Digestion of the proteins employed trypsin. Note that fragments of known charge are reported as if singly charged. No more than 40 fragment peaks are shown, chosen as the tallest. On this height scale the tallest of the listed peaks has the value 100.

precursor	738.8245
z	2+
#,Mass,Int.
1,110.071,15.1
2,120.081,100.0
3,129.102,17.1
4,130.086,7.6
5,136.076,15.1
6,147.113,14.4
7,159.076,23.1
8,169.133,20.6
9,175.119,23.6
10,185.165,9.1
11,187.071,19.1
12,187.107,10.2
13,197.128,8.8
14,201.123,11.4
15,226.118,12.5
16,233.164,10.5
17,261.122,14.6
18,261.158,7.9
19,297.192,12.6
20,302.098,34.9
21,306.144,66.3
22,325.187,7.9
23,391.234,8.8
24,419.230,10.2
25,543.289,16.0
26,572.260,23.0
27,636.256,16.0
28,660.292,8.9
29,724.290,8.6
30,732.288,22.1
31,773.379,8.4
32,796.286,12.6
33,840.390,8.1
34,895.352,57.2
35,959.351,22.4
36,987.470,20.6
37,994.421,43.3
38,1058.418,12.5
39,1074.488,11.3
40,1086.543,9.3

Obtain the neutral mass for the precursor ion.
Applying (m/z − 1.00728) × 2 yields 1475.634 Da.

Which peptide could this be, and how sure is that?
TGFIVYC[+57.0215]PC[+57.0215]M[+15.9949]GR 99%

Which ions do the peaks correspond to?
175.119 y1, 636.256 y5, 796.286 y6, 959.351 y7, 1058.418 y8, 159.076 b2, 306.144 b3, 419.230 b4, 572.260 y5-CH4SO, 732.288 y6-CH4SO, 895.352 y7-CH4SO, 994.421 y8-CH4SO, 391.234 a4, 120.081 immonium F, 136.076 immonium Y

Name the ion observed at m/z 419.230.
The peak at m/z 419.230 is b4: the first 4 residues (TGFI), charge 1+.

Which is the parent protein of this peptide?
GDP-fucose protein O-fucosyltransferase 1 (LOC118273229, A0A9R0DAK6, Spodoptera frugiperda), residues 23 to 34 (other genes whose proteins hold it: 1).

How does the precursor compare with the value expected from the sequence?
The error is -1.0 ppm, given a calculated m/z of 738.8253.

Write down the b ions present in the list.
b2, b3 and b4.